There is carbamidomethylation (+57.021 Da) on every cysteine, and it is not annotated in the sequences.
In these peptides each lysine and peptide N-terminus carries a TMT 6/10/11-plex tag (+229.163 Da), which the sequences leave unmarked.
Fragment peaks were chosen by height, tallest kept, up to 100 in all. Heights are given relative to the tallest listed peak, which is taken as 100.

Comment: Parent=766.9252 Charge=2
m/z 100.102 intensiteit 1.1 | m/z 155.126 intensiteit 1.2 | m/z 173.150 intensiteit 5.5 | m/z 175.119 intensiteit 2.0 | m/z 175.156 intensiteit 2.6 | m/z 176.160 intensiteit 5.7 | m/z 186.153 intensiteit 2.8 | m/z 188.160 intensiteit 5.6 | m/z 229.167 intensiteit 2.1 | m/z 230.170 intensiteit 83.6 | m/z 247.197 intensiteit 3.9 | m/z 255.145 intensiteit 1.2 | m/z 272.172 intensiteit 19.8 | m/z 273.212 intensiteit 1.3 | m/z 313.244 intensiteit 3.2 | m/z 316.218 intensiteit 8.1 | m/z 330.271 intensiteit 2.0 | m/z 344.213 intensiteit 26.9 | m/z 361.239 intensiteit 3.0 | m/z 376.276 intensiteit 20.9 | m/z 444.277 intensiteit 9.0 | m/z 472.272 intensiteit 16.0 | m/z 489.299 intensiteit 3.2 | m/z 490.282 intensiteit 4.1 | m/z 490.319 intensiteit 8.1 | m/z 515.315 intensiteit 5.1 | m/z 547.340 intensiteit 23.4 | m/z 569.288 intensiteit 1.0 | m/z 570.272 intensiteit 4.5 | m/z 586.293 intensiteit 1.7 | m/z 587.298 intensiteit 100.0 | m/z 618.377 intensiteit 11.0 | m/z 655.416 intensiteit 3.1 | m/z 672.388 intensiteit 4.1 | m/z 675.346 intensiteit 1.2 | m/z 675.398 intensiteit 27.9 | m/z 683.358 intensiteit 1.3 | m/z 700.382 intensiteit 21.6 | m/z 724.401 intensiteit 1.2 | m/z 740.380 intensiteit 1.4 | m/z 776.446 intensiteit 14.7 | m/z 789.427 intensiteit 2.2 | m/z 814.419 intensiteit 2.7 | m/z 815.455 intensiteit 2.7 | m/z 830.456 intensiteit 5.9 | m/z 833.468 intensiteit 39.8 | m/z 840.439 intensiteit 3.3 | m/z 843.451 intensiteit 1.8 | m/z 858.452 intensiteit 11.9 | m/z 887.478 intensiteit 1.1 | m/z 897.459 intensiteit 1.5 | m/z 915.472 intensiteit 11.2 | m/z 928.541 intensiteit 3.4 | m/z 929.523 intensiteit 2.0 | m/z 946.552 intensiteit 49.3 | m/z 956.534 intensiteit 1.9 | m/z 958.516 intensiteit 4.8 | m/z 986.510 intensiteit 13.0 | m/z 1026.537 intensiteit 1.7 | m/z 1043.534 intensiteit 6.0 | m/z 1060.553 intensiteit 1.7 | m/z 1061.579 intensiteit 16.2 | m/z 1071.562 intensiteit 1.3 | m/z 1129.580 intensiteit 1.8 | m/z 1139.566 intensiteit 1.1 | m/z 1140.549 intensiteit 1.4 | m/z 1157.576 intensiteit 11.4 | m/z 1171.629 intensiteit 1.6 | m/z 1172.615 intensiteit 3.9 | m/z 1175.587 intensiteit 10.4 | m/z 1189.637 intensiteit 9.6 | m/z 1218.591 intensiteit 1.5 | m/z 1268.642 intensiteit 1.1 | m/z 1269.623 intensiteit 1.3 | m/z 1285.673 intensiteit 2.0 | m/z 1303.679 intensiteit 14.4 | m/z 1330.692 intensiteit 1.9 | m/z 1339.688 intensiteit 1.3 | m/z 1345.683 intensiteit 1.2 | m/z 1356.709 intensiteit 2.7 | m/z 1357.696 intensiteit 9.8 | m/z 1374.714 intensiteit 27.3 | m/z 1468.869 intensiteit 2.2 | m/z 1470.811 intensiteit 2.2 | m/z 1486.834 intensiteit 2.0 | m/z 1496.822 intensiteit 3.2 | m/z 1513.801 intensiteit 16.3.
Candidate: NQDLGTGAGNK, high
PTMs: only the fixed ones
Theoretical neutral mass: 1531.8360 Da
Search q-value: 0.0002
Precursor neutral mass: 1531.836 Da
Order not fixed by the main ion series: none
Peaks accounted for:
376.28 y1
490.32 y2
547.34 y3
618.38 y4
675.40 y5
776.45 y6
833.47 y7
946.55 y8
1061.58 y9
1189.64 y10
344.21 b1
472.27 b2
587.30 b3
700.38 b4
858.45 b6
915.47 b7
986.51 b8
1043.53 b9
1157.58 b10
815.46 y7-H2O
928.54 y8-H2O
929.52 y8-NH3
1171.63 y10-H2O
1172.62 y10-NH3
569.29 b3-H2O
570.27 b3-NH3
683.36 b4-NH3
740.38 b5-NH3
840.44 b6-H2O
897.46 b7-H2O
1139.57 b10-H2O
1140.55 b10-NH3
316.22 a1
444.28 a2
672.39 a4
830.46 a6
887.48 a7
958.52 a8
1129.58 a10
230.17 intact tag

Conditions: The sample was taken from Staphylococcus aureus. Recorded for this sample: tmt mix: ticagrelor doses and temperatures (2D thermal proteome profiling). Protease: trypsin. Data acquired on Q Exactive.